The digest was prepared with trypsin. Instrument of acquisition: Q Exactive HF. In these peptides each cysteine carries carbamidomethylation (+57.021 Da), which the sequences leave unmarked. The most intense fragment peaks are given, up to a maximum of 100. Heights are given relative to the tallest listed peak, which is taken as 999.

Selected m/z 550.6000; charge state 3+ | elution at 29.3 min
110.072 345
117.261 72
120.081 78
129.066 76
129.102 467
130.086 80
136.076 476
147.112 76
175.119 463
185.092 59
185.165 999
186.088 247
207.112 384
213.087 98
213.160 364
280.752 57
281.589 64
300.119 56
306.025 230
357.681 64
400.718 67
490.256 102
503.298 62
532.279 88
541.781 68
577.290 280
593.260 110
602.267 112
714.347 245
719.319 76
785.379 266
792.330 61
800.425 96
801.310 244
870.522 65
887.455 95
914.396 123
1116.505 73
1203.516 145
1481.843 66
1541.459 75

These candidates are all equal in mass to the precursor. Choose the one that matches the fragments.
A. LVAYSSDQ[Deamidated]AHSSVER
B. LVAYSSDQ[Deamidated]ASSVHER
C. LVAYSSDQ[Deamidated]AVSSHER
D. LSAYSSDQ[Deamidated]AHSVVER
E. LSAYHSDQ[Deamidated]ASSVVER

LVAYSSDQ[Deamidated]AHSSVER, choice A.

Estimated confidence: 0.95
Peak identities: 110.072 (immonium H); 136.076 (immonium Y); 175.119 (y1); 185.165 (a2); 213.160 (b2); 357.681 (y6++); 490.256 (y4); 577.290 (y5); 593.260 (y11-H2O++); 602.267 (y11++); 714.347 (y6); 719.319 (y13++); 785.379 (y7); 1116.505 (y10); 1203.516 (y11)